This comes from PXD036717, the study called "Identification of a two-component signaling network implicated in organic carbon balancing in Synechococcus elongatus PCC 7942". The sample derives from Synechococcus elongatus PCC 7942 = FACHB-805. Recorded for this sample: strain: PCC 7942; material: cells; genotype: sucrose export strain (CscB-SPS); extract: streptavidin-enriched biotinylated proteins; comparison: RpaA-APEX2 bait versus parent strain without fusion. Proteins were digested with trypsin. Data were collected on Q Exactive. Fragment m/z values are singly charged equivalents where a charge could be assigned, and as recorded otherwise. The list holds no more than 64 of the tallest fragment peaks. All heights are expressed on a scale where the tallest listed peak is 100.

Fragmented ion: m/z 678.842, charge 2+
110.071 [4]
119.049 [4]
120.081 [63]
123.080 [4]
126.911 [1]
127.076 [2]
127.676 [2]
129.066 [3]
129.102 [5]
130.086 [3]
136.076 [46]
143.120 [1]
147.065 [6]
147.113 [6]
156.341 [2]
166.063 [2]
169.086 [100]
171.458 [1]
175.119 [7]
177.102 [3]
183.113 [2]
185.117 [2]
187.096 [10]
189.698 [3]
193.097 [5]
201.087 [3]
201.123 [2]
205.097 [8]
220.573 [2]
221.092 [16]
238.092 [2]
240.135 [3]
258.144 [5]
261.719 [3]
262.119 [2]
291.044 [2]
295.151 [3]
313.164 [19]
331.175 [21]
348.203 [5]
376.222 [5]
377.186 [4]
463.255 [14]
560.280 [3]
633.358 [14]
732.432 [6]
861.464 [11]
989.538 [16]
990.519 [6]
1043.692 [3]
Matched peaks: 120.081 Imm-F, 129.066 internal-GA, 129.102 y1-H2O, 130.086 y1-NH3, 136.076 Imm-Y, 147.113 y1, 177.102 internal-GF-CO, 183.113 internal-IS-H2O, 193.097 a2, 201.087 internal-AE, 201.123 internal-IS, 205.097 internal-GF, 221.092 b2, 258.144 y2-NH3, 262.119 internal-GFG, 376.222 y3, 463.255 y4, 560.280 y11-NH3 2+, 633.358 y6, 732.432 y7, 861.464 y8, 989.538 y10
Peptide: YGFGAEVGISTQK
ID confidence: very high, 99%
Modified residues: none
Elemental formula: C61H93N15O20
Monoisotopic mass: 1355.6721 Da
Matched intensity: 52%
Backbone bonds with an ion: 8 of 12
Protein: Gamma-glutamyl phosphate reductase (proA, Q31KX4)
Precursor neutral mass: 1355.669 Da
Stretches of unproven order: Y1-G2, G4-A5, G8-I9, T11-Q12